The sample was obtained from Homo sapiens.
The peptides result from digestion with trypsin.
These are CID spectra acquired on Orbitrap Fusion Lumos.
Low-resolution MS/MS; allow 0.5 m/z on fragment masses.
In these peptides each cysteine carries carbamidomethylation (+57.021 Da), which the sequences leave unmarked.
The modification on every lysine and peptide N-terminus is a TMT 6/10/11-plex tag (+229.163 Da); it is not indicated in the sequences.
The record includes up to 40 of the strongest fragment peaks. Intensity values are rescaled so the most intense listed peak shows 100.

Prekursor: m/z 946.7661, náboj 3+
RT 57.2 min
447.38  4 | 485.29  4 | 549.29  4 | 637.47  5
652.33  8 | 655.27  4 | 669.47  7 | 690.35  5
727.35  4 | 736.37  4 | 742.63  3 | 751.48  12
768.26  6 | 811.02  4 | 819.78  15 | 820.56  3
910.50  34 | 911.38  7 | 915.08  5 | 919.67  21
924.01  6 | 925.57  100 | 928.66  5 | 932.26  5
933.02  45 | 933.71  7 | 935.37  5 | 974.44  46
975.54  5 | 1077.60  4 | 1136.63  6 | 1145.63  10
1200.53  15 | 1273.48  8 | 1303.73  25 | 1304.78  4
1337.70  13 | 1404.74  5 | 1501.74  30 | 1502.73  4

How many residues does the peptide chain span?
Length: 20 residues.

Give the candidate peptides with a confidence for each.
M[Oxidation]GDFYDPEHPTPEEEENEAK [99%]

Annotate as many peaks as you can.
447.38  y2
549.29  b3
652.33  y9^2
669.47  b9^2
690.35  y4
751.48  y11^2
768.26  b11^2
811.02  y12-H2O^2
819.78  y12^2
924.01  y14-H2O^2
933.02  y14^2
974.44  b6
975.54  b6+i
1077.60  y7
1136.63  y17-H2O^2
1145.63  y17^2
1200.53  b8
1303.73  y9
1304.78  y9+i
1337.70  b9
1404.74  y10
1501.74  y11
1502.73  y11+i